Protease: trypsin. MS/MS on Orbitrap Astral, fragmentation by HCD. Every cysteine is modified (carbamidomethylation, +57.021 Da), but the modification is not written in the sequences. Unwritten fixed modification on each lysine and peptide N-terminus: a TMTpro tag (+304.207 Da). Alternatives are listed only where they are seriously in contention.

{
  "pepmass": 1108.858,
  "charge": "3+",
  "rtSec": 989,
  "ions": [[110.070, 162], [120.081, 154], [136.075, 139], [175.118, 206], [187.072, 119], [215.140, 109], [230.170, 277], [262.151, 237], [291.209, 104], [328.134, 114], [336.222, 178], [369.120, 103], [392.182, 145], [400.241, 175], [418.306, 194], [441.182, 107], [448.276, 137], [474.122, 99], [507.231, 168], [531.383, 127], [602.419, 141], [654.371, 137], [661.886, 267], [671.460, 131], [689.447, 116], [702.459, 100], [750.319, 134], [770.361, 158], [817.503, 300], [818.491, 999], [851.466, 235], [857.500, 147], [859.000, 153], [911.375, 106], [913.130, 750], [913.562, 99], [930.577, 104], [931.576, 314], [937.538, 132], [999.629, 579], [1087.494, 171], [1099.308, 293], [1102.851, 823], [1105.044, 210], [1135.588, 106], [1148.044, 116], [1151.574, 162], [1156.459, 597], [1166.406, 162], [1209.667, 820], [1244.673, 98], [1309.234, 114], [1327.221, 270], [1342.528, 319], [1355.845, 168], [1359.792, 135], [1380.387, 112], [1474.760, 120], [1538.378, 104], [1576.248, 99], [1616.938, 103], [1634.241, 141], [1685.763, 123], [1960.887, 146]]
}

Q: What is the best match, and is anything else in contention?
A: LLASEIYDILQSSNMADGDSFNEMNSR, 0.99

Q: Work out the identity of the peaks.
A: 120.081 is immonium F; 136.075 is immonium Y; 175.118 is y1; 187.072 is int. AD; 262.151 is y2; 392.182 is int. IYD; 507.231 is y4; 531.383 is b2; 602.419 is b3; 689.447 is b4; 750.319 is y6; 818.491 is b5; 913.562 is b6-H2O; 931.576 is b6; 1102.851 is precursor-H2O³⁺; 1156.459 is y10; 1209.667 is b8; 1342.528 is y12

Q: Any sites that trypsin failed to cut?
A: No.